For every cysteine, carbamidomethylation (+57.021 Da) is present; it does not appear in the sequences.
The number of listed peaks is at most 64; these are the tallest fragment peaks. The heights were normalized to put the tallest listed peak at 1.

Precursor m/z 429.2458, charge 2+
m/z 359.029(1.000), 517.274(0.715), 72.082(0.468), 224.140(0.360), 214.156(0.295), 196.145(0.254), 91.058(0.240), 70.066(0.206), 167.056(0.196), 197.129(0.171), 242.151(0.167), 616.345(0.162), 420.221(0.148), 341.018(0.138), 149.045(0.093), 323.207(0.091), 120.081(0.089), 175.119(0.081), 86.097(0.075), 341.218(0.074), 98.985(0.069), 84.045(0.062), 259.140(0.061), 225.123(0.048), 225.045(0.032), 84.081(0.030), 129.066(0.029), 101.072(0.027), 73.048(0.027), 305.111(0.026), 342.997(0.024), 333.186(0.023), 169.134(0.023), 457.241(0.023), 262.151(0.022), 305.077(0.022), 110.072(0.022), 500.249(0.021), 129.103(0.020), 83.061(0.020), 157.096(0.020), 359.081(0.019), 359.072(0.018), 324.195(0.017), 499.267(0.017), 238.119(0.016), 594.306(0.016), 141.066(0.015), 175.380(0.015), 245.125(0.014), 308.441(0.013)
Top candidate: QLVPSASR
Confidence in the match: confident
Modified residues: none; Calculated mass: 856.4767 Da; Mass error: +0.4 ppm; Matched intensity: 57%; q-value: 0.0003; Source protein: Uncharacterized protein (SMACR_05988, A0A8S8ZXA1); Organism: Sordaria macrospora; Order not fixed by the main ion series: Q1-L2
Fragment matches:
mz,ion
70.066,immonium P
72.082,immonium V
84.045,immonium Q-NH3
86.097,immonium L/I
101.072,a1
169.134,int VP-CO
175.119,y1
197.129,int VP
214.156,a2
224.140,b2-H2O
225.123,b2-NH3
242.151,b2
245.125,y2-NH3
259.140,y5^2+
262.151,y2
323.207,b3-H2O
324.195,b3-NH3
333.186,y3
341.218,b3
420.221,y4
499.267,y5-H2O
500.249,y5-NH3
517.274,y5
616.345,y6

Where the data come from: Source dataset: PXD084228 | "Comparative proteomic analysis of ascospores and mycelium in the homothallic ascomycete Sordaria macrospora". Taxon: Sordaria macrospora. Conditions of this sample: genotype: wild type; medium: SWG medium. The digesting enzyme was trypsin. Data were collected with HCD fragmentation on Q Exactive HF.